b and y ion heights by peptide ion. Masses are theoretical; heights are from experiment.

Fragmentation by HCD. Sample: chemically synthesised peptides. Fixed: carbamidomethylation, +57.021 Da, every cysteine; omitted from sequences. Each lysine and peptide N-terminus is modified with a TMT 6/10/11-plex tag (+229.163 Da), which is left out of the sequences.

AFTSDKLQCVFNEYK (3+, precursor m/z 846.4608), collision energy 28
301.207 51 b(1)+
376.276 73 y(1)+
448.276 29 b(2)+
539.339 80 y(2)+
549.323 22 b(3)+
554.824 41 b(6)++
611.366 41 b(7)++
636.355 7 b(4)+
668.382 34 y(3)+
675.395 71 b(8)++
751.382 100 b(5)+
755.410 85 b(9)++
782.425 63 y(4)+
804.945 61 b(10)++
878.479 39 b(11)++
894.000 88 y(10)++
929.493 88 y(5)+
935.500 37 b(12)++
951.513 15 y(11)++
995.029 12 y(12)++
1000.022 41 b(13)++
1028.561 29 y(6)+
1045.553 20 y(13)++
1081.553 17 b(14)++
1108.640 10 b(6)+
1119.088 32 y(14)++
1188.592 37 y(7)+
1221.724 10 b(7)+
1316.651 22 y(8)+
1349.783 7 b(8)+
1429.735 12 y(9)+
1509.814 5 b(9)+
1608.882 5 b(10)+
1755.950 2 b(11)+

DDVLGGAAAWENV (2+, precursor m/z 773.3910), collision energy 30
232.129 24 y(2)+
345.197 12 b(1)+
460.224 13 b(2)+
672.377 16 b(4)+
786.419 17 b(6)+
857.457 31 b(7)+
928.494 41 b(8)+
999.531 100 b(9)+
1185.610 22 b(10)+
1314.653 14 b(11)+

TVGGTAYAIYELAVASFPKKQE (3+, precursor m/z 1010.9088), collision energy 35
148.060 3 y(1)+
331.218 25 b(1)+
430.286 18 b(2)+
487.308 9 b(3)+
544.347 49 y(5)++
617.882 18 y(6)++
633.377 10 y(3)+
645.377 16 b(5)+
661.398 27 y(7)++
696.916 34 y(8)++
716.414 57 b(6)+
746.450 23 y(9)++
781.969 14 y(10)++
838.511 10 y(11)++
879.477 39 b(7)+
903.032 4 y(12)++
950.514 100 b(8)+
984.564 9 y(13)++
990.635 4 y(4)+
1063.599 68 b(9)+
1087.688 75 y(5)+
1226.662 9 b(10)+
1234.756 17 y(6)+
1301.220 3 y(20)++
1321.788 27 y(7)+
1355.704 18 b(11)+
1392.825 29 y(8)+
1468.788 4 b(12)+
1491.894 9 y(9)+
1539.826 4 b(13)+
1562.931 6 y(10)+

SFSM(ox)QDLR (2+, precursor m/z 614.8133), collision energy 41
175.119 28 y(1)+
288.203 100 y(2)+
317.202 11 b(1)+
403.230 2 y(3)+
464.271 9 b(2)+
531.289 3 y(4)+
551.303 14 b(3)+
698.338 1 b(4)+
941.424 2 b(6)+

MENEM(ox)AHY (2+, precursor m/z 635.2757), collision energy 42
182.081 2 y(1)+
319.140 35 y(2)+
361.211 16 b(1)+
390.177 3 y(3)+
490.253 25 b(2)+
604.296 40 b(3)+
733.339 100 b(4)+
880.374 14 b(5)+
951.411 12 b(6)+